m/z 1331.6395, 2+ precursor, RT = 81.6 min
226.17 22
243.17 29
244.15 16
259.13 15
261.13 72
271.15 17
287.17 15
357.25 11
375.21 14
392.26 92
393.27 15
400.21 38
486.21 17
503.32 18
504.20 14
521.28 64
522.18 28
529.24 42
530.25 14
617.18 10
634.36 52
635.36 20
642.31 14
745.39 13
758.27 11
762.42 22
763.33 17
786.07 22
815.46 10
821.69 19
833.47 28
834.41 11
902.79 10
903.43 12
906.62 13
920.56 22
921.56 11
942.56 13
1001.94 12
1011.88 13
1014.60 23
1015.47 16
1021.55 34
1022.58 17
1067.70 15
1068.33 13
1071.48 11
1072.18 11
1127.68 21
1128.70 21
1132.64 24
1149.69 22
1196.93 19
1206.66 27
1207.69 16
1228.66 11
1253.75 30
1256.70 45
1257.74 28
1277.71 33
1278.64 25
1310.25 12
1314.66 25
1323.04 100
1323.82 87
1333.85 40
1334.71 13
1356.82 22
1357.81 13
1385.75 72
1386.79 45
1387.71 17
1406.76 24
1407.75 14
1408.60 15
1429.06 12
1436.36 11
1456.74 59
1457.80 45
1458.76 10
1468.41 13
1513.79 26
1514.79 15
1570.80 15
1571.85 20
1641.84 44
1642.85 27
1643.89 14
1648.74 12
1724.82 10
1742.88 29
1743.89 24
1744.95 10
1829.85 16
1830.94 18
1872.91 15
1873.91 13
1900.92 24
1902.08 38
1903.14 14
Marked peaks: 261.13 is y2 +NK | 392.26 is y3 +M | 521.28 is y4 +E | 634.36 is y5 +I | 762.42 is y6 +Q | 833.47 is y7 +A | 920.56 is y8 +S | 1021.55 is y9 +T | 1149.69 is y11 +GA | 1206.66 is y12 +G | 1277.71 is y13 +A | 1406.76 is y14 +E | 1648.74 is y16 +LE | 1067.70 is y20²⁺ | 271.15 is b2 +[Formyl]-EL | 400.21 is b3 +E | 529.24 is b4 +E | 642.31 is b5 +I | 1014.60 is b8 +SER | 1127.68 is b9 +L | 1256.70 is b10 +E | 1385.75 is b11 +E | 1456.74 is b12 +A | 1513.79 is b13 +G | 1570.80 is b14 +G | 786.07 is b14²⁺ | 1641.84 is b15 +A | 1742.88 is b16 +T | 1829.85 is b17 +S | 1900.92 is b18 +A | 375.21 is y3-NH3 | 503.32 is y4-H2O | 745.39 is y6-NH3 | 815.46 is y7-H2O | 903.43 is y8-NH3 | 1724.82 is b16-H2O | 1228.66 is a10 | 1872.91 is a18 | 243.17 is a2 or y2-H2O | 1323.04 is prec-H2O²⁺ | 393.27 is y3+i | 522.18 is y4+i | 530.25 is b4+i | 635.36 is y5+i | 834.41 is y7+i | 921.56 is y8+i | 1015.47 is b8+i | 1022.58 is y9+i | 1207.69 is y12+i | 1257.74 is b10+i | 1278.64 is y13+i | 1386.79 is b11+i | 1407.75 is y14+i | 1457.80 is b12+i | 1514.79 is b13+i | 1642.85 is b15+i | 1743.89 is b16+i | 1830.94 is b17+i
Peptide call: [Formyl]-ELEEISERLEEAGGATSAQIEMNK
Confidence in the match: 85%
Formula: C109H180N30O45S; Mass error: +7.7 ppm; Explained intensity: 68%; Cleavages seen: 19 of 23; Measured neutral mass: 2661.264 Da

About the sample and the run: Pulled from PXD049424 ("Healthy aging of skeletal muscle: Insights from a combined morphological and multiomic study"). Taxon: Homo sapiens. Experimental condition: material: skeletal muscle biopsy; clinical group: healthy (no neuromuscular disorder); extract: whole tissue protein lysate, tryptic digest. The peptides come from proteins digested with trypsin. Spectra were acquired by HCD fragmentation; the instrument was Orbitrap Fusion Lumos. Fragment masses are of low resolution, good to about 0.5 m/z.